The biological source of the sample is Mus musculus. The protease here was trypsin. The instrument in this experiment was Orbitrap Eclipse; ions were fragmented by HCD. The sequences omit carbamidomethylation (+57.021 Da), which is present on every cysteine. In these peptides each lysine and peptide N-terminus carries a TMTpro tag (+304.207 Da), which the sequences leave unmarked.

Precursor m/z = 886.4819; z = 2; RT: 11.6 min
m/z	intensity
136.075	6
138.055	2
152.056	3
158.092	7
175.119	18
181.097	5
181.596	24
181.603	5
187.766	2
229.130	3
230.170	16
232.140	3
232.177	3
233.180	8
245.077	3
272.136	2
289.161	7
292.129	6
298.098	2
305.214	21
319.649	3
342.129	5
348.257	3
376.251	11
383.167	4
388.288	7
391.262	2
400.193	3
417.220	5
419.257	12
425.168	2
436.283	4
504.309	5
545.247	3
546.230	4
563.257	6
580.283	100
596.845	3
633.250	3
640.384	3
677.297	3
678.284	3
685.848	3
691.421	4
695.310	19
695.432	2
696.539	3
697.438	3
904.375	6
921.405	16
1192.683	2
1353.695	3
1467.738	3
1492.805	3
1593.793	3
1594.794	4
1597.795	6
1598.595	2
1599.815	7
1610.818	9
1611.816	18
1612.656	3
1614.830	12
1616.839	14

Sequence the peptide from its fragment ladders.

Neutral mass 1770.949 Da (precursor m/z 886.4819, 2+).

Stepping through the y ions from the C-terminus, beginning from water plus a proton (19.018):
y1 175.119: +156.101 = R
y2 232.140: +57.021 = G
y3 289.161: +57.021 = G
y4 417.220: +128.059 = Q
y5 580.283: +163.063 = Y
y6 695.310: +115.027 = D
y8 921.405: +226.095 = a gap that could be E + P
y9 1353.695: +432.290 = K(+304.21)
Step from the final y ion to the whole peptide (MH+): 418.26 = N with the terminal +304.21

The b series is read from the N-terminus and starts from a proton (1.007):
b1 419.257: +418.250 = N with the terminal +304.21
b(n) 1192.683: +773.426 = residues left unassigned

That gives NK[gap 226.095]DYQGGR; these steps do not settle the rest.

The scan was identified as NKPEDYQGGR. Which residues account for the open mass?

- PE: calculated 226.095, observed 226.095
The peptide's calculated mass is 1770.951 Da.

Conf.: 0.99
Matched peaks: 175.119 -> y1, 232.140 -> y2, 289.161 -> y3, 417.220 -> y4, 580.283 -> y5, 695.310 -> y6, 921.405 -> y8, 1353.695 -> y9, 419.257 -> b1, 1192.683 -> b5, 596.845 -> b5++, 158.092 -> y1-NH3, 272.136 -> y3-NH3, 400.193 -> y4-NH3, 563.257 -> y5-NH3, 677.297 -> y6-H2O, 678.284 -> y6-NH3, 904.375 -> y8-NH3, 391.262 -> a1, 245.077 -> int ED, 292.129 -> int YQ, 342.129 -> int PED, 633.250 -> int PEDYQ, 136.075 -> Y immonium, 305.214 -> tag ion